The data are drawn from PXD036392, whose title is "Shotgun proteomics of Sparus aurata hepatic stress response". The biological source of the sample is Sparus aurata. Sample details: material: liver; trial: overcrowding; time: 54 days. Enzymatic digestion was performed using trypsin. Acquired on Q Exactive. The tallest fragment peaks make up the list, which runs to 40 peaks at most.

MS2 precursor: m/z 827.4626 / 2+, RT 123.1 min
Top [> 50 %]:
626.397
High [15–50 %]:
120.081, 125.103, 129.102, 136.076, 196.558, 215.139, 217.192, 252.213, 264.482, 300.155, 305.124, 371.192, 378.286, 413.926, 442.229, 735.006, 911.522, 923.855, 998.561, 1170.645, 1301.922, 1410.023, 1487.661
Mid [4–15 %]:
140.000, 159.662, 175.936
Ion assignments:
300.16  LGE internal
371.19  b(4)
626.40  y(5)
911.52  y(8)
998.56  y(9)
1170.65  y(11)
Candidate peptides:
1) ALGELATSGLDPLQIR: probable
Calculated monoisotopic mass: 1652.9097 Da
Mass error: +0.6 ppm
Backbone bonds with an ion: 5 of 15
Protein match: Isoleucine--tRNA ligase, mitochondrial (IARS2, A0A671VXN5)
Location: 164-179
Organism: Sparus aurata
Neutral mass: 1652.911 Da
Order not fixed by the main ion series: A1-E4, A6-T7, G9-D11, P12-R16